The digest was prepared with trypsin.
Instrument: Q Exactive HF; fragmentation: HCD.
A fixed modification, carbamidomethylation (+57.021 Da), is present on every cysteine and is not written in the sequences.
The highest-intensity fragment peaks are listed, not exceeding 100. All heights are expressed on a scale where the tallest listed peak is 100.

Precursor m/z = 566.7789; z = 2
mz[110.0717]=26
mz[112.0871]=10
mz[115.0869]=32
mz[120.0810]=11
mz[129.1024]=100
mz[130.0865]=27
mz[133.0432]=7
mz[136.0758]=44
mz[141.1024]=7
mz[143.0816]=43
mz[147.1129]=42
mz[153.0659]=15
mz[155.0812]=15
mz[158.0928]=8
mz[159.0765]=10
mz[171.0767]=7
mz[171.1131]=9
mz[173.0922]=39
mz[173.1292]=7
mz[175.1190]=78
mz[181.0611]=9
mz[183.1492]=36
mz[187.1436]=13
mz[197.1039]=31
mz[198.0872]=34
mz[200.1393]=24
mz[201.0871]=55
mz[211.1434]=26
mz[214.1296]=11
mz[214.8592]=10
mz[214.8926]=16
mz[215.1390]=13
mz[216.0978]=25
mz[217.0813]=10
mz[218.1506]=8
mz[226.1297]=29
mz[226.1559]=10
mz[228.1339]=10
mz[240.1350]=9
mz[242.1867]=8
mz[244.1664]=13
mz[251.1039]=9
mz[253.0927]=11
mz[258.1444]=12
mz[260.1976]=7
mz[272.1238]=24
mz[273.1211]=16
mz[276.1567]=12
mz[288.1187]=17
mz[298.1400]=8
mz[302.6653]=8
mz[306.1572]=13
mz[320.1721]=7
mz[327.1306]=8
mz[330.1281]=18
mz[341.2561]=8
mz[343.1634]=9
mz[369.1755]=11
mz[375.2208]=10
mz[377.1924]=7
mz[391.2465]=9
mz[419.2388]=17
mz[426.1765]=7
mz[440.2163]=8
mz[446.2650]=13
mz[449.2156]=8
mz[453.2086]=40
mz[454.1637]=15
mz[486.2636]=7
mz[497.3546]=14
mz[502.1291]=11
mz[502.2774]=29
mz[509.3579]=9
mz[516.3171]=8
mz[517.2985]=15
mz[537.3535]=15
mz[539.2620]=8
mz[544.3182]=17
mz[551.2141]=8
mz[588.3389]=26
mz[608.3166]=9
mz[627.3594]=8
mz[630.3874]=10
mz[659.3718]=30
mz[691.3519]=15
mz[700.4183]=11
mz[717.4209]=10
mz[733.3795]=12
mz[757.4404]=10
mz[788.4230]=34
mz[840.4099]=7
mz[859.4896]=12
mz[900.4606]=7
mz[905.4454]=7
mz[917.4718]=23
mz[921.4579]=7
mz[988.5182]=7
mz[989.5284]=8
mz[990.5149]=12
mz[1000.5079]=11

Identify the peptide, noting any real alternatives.
GSAEEAAAAVEK [0.99]

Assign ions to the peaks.
y1-H2O	129.1024
y1	147.1129
y8	788.4230
b3-H2O	198.0872
y7	659.3718
y1-NH3	130.0865
y6	588.3389
b3	216.0978
y9	917.4718
y5	517.2985
y4	446.2650
y2-H2O	258.1444
y2	276.1567
y3	375.2208
b4-H2O	327.1306

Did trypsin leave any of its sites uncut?
There are none.

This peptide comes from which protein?
RRM domain-containing protein (LOC100835994, I1J161), residues 128 to 139.